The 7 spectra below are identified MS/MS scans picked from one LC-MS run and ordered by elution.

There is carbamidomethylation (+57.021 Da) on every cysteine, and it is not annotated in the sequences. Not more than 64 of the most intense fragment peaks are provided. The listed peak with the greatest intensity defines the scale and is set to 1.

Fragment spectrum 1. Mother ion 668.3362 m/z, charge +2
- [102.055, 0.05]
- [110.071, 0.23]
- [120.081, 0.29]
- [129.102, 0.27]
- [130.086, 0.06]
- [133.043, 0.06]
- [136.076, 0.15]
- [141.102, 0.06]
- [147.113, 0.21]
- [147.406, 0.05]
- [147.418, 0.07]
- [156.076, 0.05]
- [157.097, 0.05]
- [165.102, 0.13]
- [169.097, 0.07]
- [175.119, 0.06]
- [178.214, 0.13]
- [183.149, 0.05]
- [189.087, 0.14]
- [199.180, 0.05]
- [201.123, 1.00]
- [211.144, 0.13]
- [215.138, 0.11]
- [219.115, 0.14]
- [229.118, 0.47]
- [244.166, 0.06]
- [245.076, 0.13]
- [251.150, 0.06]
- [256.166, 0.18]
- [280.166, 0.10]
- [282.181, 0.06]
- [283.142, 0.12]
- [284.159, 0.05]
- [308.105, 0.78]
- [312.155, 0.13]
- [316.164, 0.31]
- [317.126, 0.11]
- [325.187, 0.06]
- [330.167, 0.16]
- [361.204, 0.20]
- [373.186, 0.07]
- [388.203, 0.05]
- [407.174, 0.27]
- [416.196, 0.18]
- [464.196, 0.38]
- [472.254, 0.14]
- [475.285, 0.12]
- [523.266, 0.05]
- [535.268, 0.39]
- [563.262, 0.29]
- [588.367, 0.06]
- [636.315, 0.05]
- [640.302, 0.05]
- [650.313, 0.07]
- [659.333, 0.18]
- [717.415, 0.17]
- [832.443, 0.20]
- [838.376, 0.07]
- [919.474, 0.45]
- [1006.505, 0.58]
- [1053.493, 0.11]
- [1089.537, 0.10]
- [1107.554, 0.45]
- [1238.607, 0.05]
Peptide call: DLTSSDELNTIK
Estimated confidence: 0.99
Fragment annotation: 102.055 = E immonium; 129.102 = y1-H2O; 130.086 = y1-NH3; 147.113 = y1; 201.123 = a2; 229.118 = b2; 312.155 = b3-H2O; 330.167 = b3; 475.285 = y4; 588.367 = y5; 659.333 = parent-H2O++; 717.415 = y6; 832.443 = y7; 919.474 = y8; 1006.505 = y9; 1089.537 = y10-H2O; 1107.554 = y10

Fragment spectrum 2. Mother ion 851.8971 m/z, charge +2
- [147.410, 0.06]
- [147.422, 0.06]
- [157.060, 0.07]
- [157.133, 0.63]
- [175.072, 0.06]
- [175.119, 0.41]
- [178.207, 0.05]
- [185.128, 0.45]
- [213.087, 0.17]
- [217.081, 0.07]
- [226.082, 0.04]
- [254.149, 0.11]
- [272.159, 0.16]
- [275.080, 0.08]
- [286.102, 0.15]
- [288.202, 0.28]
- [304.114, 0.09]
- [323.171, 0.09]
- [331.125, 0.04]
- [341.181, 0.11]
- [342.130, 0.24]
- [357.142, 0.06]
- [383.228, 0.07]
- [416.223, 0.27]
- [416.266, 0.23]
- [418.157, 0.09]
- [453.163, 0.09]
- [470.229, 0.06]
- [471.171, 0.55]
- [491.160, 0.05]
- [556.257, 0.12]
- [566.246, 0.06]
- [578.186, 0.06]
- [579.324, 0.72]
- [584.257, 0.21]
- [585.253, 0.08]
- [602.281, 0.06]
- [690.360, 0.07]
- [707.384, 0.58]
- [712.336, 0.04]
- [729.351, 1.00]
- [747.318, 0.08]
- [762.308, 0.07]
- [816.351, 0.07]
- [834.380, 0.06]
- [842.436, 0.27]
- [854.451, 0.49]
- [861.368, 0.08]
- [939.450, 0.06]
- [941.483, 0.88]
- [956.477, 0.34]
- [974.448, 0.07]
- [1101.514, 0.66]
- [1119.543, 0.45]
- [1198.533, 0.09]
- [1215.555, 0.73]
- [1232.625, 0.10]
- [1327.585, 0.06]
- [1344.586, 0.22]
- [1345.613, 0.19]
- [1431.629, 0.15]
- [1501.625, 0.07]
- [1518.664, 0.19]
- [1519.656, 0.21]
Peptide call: ALSSENCSFQYQLR
Estimated confidence: 0.99
Fragment annotation: 157.060 = internal-SS-H2O; 157.133 = a2; 175.072 = internal-SS; 175.119 = y1; 185.128 = b2; 217.081 = internal-SE; 254.149 = b3-H2O; 272.159 = b3; 275.080 = internal-NC; 286.102 = internal-SSE-H2O; 288.202 = y2; 304.114 = internal-SSE; 331.125 = internal-SEN; 341.181 = b4-H2O; 418.157 = internal-SSEN; 470.229 = b5-H2O; 491.160 = internal-SENC; 579.324 = y4; 585.253 = b6-NH3; 602.281 = b6; 690.360 = y5-NH3; 707.384 = y5; 762.308 = b7; 854.451 = y6; 941.483 = y7; 1101.514 = y8; 1198.533 = y9-NH3; 1215.555 = y9; 1431.629 = y11; 1501.625 = y12-NH3; 1518.664 = y12; 1519.656 = y12 M+1

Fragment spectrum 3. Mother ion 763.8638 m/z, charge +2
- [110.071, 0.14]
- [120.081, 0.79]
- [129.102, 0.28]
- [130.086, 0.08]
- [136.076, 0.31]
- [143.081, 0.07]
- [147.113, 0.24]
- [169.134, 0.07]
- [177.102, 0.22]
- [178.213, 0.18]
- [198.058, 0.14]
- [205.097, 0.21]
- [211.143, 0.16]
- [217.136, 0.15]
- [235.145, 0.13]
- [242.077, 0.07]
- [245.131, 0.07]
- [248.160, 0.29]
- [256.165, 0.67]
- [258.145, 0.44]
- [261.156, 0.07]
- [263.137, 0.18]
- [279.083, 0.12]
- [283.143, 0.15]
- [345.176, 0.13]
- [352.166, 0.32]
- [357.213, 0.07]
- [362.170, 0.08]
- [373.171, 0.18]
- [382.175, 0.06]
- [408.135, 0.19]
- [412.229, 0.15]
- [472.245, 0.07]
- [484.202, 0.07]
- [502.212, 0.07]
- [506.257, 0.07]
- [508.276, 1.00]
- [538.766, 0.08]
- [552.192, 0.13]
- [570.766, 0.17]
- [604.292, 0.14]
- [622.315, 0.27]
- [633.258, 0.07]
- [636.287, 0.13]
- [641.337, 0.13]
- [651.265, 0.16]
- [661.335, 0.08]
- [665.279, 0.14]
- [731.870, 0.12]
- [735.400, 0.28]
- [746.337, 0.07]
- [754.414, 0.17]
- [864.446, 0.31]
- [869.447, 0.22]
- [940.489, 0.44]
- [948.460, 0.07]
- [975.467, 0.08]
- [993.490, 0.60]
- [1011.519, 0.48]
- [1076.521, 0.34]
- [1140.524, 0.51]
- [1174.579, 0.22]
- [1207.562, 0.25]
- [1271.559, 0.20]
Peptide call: AALMM(+15.99)EELNPYTK
Estimated confidence: 0.99
Fragment annotation: 129.102 = y1-H2O; 130.086 = y1-NH3; 136.076 = Y immonium; 143.081 = b2; 147.113 = y1; 248.160 = y2; 256.165 = b3; 362.170 = internal-PYT; 508.276 = y4; 538.766 = y9-CH4SO++; 570.766 = y9++; 604.292 = y10-CH4SO++; 622.315 = y5; 636.287 = y10++; 731.870 = parent-CH4SO++; 735.400 = y6; 864.446 = y7; 993.490 = y8; 1076.521 = y9-CH4SO; 1140.524 = y9; 1207.562 = y10-CH4SO; 1271.559 = y10

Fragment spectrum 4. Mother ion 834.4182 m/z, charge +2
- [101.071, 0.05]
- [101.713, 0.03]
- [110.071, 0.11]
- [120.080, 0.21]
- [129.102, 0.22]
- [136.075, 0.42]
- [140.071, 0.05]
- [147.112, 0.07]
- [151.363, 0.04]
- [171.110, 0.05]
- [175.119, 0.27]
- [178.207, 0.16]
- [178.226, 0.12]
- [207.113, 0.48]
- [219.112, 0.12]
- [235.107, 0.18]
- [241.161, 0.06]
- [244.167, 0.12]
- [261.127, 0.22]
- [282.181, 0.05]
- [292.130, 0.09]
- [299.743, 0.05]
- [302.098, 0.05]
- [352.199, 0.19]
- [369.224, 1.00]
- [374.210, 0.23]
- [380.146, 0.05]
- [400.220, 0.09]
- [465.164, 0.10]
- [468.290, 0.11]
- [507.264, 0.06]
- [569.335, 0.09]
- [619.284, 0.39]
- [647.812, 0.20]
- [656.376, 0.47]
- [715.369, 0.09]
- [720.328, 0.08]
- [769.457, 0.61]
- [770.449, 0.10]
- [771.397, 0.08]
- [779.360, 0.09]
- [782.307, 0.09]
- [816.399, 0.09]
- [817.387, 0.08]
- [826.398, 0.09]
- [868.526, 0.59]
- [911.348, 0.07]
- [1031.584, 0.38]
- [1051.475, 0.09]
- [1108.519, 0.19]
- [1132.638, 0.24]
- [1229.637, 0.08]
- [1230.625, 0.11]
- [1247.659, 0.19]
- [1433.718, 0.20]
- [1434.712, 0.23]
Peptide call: AYGEDTYVISTVPPR
Estimated confidence: 0.99
Fragment annotation: 136.075 = Y immonium; 175.119 = y1; 207.113 = a2; 235.107 = b2; 292.130 = b3; 302.098 = internal-GED; 352.199 = y3-NH3; 369.224 = y3; 380.146 = internal-DTY; 465.164 = internal-YGED; 468.290 = y4; 569.335 = y5; 656.376 = y6; 769.457 = y7; 770.449 = y7 M+1; 782.307 = b7-H2O; 868.526 = y8; 1031.584 = y9; 1132.638 = y10; 1229.637 = y11-H2O; 1230.625 = y11-NH3; 1247.659 = y11; 1433.718 = y13; 1434.712 = y13 M+1

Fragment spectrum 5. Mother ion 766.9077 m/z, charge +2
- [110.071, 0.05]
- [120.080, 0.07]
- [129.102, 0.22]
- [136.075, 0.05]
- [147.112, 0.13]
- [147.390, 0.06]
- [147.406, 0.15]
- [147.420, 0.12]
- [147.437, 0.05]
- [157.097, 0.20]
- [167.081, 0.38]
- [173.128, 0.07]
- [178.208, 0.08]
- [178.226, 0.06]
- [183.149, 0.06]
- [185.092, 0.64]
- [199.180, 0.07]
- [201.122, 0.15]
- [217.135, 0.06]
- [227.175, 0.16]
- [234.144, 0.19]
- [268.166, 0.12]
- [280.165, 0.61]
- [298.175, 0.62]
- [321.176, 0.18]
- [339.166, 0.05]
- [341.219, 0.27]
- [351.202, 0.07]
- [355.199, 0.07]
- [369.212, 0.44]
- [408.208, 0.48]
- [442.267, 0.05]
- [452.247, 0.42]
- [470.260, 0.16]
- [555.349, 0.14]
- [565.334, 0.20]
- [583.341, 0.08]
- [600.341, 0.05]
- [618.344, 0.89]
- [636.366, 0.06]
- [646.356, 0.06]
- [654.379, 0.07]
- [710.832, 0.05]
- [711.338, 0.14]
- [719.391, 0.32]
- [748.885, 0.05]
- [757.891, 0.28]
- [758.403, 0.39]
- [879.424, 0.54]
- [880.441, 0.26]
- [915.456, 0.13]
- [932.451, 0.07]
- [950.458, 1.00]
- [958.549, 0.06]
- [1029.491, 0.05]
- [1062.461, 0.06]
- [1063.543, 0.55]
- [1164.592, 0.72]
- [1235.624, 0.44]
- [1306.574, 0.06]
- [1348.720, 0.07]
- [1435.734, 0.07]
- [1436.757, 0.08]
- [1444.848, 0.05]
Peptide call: PSLATLACTPISSSK
Estimated confidence: 0.90
Fragment annotation: 129.102 = y1-H2O; 147.112 = y1; 157.097 = a2; 167.081 = b2-H2O; 173.128 = internal-SL-CO; 185.092 = b2; 201.122 = internal-SL; 234.144 = y2; 280.165 = b3-H2O; 298.175 = b3; 321.176 = y3; 341.219 = a4; 351.202 = b4-H2O; 369.212 = b4; 408.208 = y4; 442.267 = a5; 452.247 = b5-H2O; 470.260 = b5; 555.349 = a6; 565.334 = b6-H2O; 583.341 = b6; 618.344 = y6; 636.366 = b7-H2O; 654.379 = b7; 719.391 = y7; 757.891 = parent-H2O++; 758.403 = parent-H2O++ M+1; 879.424 = y8; 880.441 = y8 M+1; 915.456 = b9; 932.451 = y9-H2O; 950.458 = y9; 1063.543 = y10; 1164.592 = y11; 1235.624 = y12; 1348.720 = y13; 1435.734 = y14; 1436.757 = y14 M+1

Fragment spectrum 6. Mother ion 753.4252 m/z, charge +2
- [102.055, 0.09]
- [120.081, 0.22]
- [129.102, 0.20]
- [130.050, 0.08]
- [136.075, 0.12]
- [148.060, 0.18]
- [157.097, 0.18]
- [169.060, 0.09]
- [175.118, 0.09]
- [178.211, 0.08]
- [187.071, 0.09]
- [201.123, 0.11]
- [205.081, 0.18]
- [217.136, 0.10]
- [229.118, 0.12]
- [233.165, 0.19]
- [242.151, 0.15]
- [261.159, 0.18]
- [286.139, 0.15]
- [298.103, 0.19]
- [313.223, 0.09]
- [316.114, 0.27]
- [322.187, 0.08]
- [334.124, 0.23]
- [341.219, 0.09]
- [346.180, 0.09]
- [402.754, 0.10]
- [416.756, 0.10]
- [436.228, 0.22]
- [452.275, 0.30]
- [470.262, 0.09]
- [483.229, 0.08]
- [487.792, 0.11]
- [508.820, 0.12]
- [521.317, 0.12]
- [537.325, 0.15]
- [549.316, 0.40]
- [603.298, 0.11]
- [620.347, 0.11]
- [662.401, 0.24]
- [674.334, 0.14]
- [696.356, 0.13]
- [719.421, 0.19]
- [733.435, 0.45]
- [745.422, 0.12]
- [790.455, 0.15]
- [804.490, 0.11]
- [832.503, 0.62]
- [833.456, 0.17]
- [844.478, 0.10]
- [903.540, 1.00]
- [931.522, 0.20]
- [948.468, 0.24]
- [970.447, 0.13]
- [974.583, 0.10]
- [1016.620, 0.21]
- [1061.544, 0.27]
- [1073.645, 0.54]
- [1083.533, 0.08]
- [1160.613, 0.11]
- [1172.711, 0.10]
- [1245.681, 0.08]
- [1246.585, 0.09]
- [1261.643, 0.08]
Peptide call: IAHNIIAVALGVEGE
Estimated confidence: 0.90
Fragment annotation: 102.055 = E immonium; 129.102 = internal-GV-CO; 130.050 = y1-H2O; 148.060 = y1; 157.097 = internal-GV; 187.071 = y2-H2O; 201.123 = internal-VE-CO; 205.081 = y2; 229.118 = internal-VE; 242.151 = internal-AVA; 286.139 = internal-GVE; 316.114 = y3-H2O; 322.187 = b3; 334.124 = y3; 341.219 = internal-NII; 416.756 = b8++; 436.228 = b4; 452.275 = b9++; 508.820 = b10++; 521.317 = a5; 537.325 = b11++; 549.316 = b5; 603.298 = y6; 662.401 = b6; 674.334 = y7; 733.435 = b7; 832.503 = b8; 903.540 = b9; 1016.620 = b10; 1073.645 = b11; 1172.711 = b12

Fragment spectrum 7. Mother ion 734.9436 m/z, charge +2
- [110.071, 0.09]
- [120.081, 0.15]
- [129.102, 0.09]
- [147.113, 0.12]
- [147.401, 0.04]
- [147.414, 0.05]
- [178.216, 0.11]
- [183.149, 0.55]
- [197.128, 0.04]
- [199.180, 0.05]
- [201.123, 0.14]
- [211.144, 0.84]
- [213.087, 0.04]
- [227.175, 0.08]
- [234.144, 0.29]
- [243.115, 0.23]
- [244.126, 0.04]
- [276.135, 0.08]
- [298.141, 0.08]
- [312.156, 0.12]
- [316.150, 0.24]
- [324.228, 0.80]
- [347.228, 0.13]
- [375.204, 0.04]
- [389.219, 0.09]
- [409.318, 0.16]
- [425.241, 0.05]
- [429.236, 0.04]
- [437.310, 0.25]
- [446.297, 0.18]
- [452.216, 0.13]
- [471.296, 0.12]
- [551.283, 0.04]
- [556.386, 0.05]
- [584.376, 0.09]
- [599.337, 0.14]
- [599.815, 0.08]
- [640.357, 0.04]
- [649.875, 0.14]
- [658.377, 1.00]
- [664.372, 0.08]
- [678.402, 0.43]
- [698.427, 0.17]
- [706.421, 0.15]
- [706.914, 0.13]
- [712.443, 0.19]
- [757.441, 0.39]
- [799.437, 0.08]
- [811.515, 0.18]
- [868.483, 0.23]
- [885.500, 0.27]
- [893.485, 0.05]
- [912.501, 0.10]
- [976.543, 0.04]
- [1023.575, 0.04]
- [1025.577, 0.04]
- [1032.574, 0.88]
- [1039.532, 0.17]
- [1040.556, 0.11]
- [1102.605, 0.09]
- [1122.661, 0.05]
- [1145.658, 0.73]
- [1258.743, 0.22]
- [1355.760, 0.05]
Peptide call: LPILFQVPDVLSK
Estimated confidence: 0.99
Fragment annotation: 120.081 = F immonium; 129.102 = y1-H2O; 147.113 = y1; 183.149 = a2; 197.128 = internal-VP; 199.180 = internal-IL-CO; 201.123 = internal-LS; 211.144 = b2; 213.087 = internal-PD; 227.175 = internal-IL; 234.144 = y2; 276.135 = internal-FQ; 312.156 = internal-VPD; 324.228 = b3; 347.228 = y3; 375.204 = internal-FQV; 389.219 = internal-LFQ; 409.318 = a4; 425.241 = internal-PDVL; 437.310 = b4; 446.297 = y4; 471.296 = internal-PILF; 556.386 = a5; 584.376 = b5; 640.357 = y6-H2O; 658.377 = y6; 678.402 = y12++; 698.427 = internal-PILFQV; 712.443 = b6; 757.441 = y7; 811.515 = b7; 868.483 = y8-NH3; 885.500 = y8; 1023.575 = b9; 1032.574 = y9; 1122.661 = b10; 1145.658 = y10; 1258.743 = y11

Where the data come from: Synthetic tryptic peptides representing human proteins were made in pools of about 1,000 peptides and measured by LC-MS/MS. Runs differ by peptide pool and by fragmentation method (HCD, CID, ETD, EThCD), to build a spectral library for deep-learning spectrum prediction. Sample details: run type: standard; material: synthetic tryptic peptide pool. These are HCD spectra acquired on Orbitrap Fusion ETD. No biological sample was used; the peptides were synthesised.